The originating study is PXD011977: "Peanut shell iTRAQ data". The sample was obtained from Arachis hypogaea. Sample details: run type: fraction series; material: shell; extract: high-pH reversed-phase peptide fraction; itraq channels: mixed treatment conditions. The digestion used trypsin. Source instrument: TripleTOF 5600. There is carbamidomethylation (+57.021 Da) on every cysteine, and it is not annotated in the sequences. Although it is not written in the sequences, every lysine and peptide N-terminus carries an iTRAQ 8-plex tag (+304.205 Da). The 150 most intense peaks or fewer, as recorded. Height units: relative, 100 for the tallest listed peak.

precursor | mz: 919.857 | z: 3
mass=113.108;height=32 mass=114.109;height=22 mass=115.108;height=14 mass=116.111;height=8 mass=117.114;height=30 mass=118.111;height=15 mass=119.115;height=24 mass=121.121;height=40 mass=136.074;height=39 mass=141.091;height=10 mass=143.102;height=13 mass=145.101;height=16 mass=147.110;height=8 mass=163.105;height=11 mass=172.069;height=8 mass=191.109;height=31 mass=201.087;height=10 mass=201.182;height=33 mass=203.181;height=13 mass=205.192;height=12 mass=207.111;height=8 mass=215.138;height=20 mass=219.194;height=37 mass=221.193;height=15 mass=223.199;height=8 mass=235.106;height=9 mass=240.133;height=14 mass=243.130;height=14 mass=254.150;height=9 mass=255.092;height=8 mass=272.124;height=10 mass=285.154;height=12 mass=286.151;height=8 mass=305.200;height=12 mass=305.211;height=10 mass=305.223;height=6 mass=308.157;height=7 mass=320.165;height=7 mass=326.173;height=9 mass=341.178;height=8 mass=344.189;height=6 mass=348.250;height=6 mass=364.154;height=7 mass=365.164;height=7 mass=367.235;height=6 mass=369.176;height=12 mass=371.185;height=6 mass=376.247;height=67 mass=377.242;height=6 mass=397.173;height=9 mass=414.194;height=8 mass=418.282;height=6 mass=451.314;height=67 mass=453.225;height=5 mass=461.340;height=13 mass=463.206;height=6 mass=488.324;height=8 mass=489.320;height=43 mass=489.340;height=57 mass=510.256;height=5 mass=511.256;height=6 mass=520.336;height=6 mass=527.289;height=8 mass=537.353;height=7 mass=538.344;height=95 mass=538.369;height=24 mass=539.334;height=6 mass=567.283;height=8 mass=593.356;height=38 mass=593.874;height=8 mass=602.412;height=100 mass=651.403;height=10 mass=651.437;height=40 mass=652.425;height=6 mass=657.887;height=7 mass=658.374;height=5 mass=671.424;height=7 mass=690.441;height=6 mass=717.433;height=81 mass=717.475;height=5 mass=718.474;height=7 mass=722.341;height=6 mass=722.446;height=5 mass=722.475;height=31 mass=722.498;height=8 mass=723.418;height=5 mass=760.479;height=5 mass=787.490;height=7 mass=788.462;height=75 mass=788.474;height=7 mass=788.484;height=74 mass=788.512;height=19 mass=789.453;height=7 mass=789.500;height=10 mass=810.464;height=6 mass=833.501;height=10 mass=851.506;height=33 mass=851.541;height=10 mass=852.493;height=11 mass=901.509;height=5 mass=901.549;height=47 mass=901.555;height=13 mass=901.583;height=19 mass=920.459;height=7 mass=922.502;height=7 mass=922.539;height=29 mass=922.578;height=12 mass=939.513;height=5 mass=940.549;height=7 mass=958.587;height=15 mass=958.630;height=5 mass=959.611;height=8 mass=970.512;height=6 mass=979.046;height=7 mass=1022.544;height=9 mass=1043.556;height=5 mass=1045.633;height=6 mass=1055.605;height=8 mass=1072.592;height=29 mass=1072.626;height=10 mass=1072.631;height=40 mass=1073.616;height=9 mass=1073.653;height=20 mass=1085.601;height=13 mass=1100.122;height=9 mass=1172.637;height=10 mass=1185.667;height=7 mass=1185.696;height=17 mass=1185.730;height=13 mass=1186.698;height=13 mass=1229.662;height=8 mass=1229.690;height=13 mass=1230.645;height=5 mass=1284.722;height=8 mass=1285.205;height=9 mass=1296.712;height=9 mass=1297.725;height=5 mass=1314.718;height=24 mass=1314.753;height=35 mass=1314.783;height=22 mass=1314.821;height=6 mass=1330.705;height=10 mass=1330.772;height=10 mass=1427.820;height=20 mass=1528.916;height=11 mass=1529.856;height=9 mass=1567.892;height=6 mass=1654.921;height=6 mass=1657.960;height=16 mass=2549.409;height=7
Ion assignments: 602.412 is b3, 538.344 is y2, 717.433 is b4, 788.484 is b5, 451.314 is y1, 376.247 is b1, 489.340 is b2, 121.121 is reporter, 651.437 is y3, 1072.631 is b8, 136.074 is imm. Y, 1314.753 is b10, 851.506 is y5, 113.108 is reporter, 722.475 is y4, 117.114 is reporter, 922.539 is y6, 119.115 is reporter, 114.109 is reporter, 1427.820 is b11, 215.138 is int. LT, 958.587 is b7, 118.111 is reporter, 243.130 is int. LE, 115.108 is reporter, 1185.730 is b9, 461.340 is a2, 901.555 is b6, 1085.601 is y7, 285.154 is int. IGN, 1528.916 is b12, 1172.637 is y8, 1330.705 is y10, 201.087 is int. AE, 272.124 is int. AEA, 305.211 is intact tag, 833.501 is y5-H2O, 235.106 is int. YA, 1296.712 is b10-H2O, 207.111 is int. YA-CO, 1229.662 is y9, 116.111 is reporter, 414.194 is int. GNLE, 172.069 is int. GN, 1055.605 is b8-NH3, 1567.892 is b13-H2O, 348.250 is a1, 1654.921 is b14-H2O, 520.336 is y2-H2O, 1297.725 is b10-H2O M+1, 760.479 is a5
Call: ALLN[Deamidated]AIGNLELTGSYAEALSK
Confidence: very high
Modified residues: deamidation on N4
Elemental formula: C109[13C]14H205N29[15N]2O39
Explained intensity: 52%
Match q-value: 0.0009
Order taken from the database: none